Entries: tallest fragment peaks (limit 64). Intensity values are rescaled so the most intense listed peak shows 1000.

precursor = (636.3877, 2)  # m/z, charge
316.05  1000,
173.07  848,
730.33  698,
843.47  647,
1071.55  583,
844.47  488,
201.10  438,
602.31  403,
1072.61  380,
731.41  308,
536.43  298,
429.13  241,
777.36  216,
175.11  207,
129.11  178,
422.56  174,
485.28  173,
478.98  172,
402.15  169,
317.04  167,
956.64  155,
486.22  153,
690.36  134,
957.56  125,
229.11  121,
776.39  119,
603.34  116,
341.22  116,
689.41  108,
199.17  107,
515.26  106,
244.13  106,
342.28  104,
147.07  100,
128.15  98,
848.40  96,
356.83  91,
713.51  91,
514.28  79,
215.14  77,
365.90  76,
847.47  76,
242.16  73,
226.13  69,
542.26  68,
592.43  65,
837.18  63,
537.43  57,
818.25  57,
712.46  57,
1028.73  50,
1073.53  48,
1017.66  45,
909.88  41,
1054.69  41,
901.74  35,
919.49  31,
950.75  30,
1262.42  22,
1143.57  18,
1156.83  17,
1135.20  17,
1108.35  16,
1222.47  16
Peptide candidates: {"SIDILQSIVKR": "99%"}
PTMs: none | Formula: C56H102N16O17 | Precursor mass error: -0.0 ppm | Share of listed intensity explained: 65% | Cleavages seen: 8 of 10 | Measured neutral mass: 1270.761 Da | Cleavage: one end was not made by the enzyme | Order taken from the database: S1-I2, V9-K10
Matched peaks: 175.11 y1, 402.15 y3, 515.26 y4, 602.31 y5, 730.33 y6, 365.90 y6++, 843.47 y7, 956.64 y8, 478.98 y8++, 1071.55 y9, 536.43 y9++, 201.10 b2, 316.05 b3, 429.13 b4, 542.26 b5, 712.46 y6-H2O, 356.83 y6-H2O++, 1054.69 y9-NH3, 173.07 a2, 514.28 a5, 603.34 y5 isotope, 731.41 y6 isotope, 1072.61 y9 isotope

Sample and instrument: The biological material was derived from Xenopus laevis. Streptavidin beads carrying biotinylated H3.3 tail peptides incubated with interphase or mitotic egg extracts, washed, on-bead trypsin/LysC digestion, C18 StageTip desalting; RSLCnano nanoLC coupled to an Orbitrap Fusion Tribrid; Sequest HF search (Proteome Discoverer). Sample details: material: egg extract; extract: biotinylated H3.3 N-terminal tail peptide pull-down, streptavidin beads. The protease used was trypsin. The fragmentation method was HCD. Fragment m/z values are accurate only to about 0.5.